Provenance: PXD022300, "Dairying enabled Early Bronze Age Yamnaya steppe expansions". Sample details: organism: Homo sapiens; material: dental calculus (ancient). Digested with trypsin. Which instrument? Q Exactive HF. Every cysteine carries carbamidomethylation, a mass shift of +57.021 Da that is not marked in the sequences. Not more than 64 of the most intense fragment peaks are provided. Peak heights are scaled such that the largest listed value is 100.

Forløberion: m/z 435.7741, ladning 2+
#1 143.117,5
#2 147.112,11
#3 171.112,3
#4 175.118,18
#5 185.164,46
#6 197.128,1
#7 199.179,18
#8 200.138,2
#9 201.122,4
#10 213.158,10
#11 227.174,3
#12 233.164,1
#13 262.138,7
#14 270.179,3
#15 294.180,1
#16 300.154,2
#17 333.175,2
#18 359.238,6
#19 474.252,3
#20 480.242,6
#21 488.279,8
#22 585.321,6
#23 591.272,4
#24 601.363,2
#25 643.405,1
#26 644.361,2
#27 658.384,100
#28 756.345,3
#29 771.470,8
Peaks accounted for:
175.118  y1 +R
359.238  y3 +LA
488.279  y4 +Q(+0.98)
601.363  y5 +L
658.384  y6 +G
771.470  y7 +I
213.158  b2 +VI
270.179  b3 +G
185.164  a2
143.117  IG-CO internal
171.112  IG internal
300.154  GLQ(+0.98) internal
Candidates:
#1 VIGLQ(+0.98)LAR, 99%
Modifications: deamidation on Q5; Molecular formula: C39H71N11O11; Calculated monoisotopic mass: 869.5335 Da; Intensity explained: 74%; Backbone bonds with an ion: 6 of 7; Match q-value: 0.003; Precursor neutral mass: 869.534 Da